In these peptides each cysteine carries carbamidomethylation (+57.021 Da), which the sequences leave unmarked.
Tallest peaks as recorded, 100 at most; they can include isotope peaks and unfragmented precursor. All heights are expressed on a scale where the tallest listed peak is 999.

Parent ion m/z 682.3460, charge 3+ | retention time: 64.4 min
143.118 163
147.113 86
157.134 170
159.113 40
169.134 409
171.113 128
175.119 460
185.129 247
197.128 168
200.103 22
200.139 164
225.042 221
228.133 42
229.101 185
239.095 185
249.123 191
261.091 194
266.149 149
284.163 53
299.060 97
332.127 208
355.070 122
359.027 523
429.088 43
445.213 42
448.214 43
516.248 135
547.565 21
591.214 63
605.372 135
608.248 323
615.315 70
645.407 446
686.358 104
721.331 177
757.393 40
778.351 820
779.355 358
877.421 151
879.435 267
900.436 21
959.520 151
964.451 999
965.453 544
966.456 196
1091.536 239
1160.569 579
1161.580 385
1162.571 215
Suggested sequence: ALMEAVAAQPVSVGICGSER
Conf.: 0.99
Mods: only the fixed ones | Monoisotopic mass: 2044.0081 Da | Explained intensity: 69% | Cleavages seen: 14 of 19 | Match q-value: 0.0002 | Observed mass: 2044.016 Da | Residues the ladder does not order: A1-L2, M3-E4, P10-V11, G17-E19
Ions assigned:
143.118 int(AV-CO)
157.134 a2
169.134 int(PV-CO)
171.113 int(AV)
175.119 y1
185.129 b2
197.128 int(PV)
200.103 int(AQ)
261.091 int(ME)
266.149 int(PVS-H2O)
284.163 int(PVS)
332.127 int(MEA)
445.213 b4
448.214 y4
516.248 b5
591.214 y5-NH3
608.248 y5
615.315 b6
686.358 b7
721.331 y6
757.393 b8
778.351 y7
779.355 y7 13C
877.421 y8
964.451 y9
965.453 y9 13C
966.456 y9 13C2
1160.569 y11
1161.580 y11 13C

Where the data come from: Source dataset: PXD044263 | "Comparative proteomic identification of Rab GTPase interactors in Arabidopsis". Taxon: Arabidopsis thaliana. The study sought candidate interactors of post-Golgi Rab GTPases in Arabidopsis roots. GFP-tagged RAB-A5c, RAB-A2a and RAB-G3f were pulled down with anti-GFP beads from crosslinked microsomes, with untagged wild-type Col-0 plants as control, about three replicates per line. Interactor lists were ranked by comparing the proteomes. Digested with trypsin. MS used: Q Exactive.